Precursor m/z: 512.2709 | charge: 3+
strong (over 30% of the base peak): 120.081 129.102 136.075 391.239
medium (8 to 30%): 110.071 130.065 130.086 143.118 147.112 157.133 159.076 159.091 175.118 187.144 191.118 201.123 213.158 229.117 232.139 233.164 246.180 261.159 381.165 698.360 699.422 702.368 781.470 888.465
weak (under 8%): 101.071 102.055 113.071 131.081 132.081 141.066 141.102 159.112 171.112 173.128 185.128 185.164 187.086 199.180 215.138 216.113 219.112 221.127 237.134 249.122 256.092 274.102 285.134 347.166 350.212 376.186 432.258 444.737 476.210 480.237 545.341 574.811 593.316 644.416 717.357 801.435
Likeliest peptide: GTDIFISVYNLHR (confidence 99%)
Modifications: none
Elemental formula: C70H107N19O20
Calculated monoisotopic mass: 1533.7940 Da
Precursor error: -2.0 ppm
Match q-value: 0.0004
Observed mass: 1533.791 Da
Residues the ladder does not order: G1-T2, F5-I6, Y9-H12
Assigned peaks:
imm H	110.071
imm F	120.081
a2	131.081
imm Y	136.075
b2-H2O	141.066
b2	159.076
y1	175.118
b3-H2O	256.092
b3	274.102
DIF internal	376.186
y7^2	444.737
y9^2	574.811
y5	702.368
y6	801.435
y7	888.465

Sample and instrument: The sample material stems from Arabidopsis thaliana. Sample details: material: seedling; treatment: dexamethasone (DEX); dose: 10 uM; time: 6 h; medium: Murashige and Skoog medium; extract: ubiquitin remnant (K-ε-GG) peptide immunoprecipitation. Proteolytic enzyme: trypsin. Fragment spectra were generated by HCD and measured on Q Exactive Plus.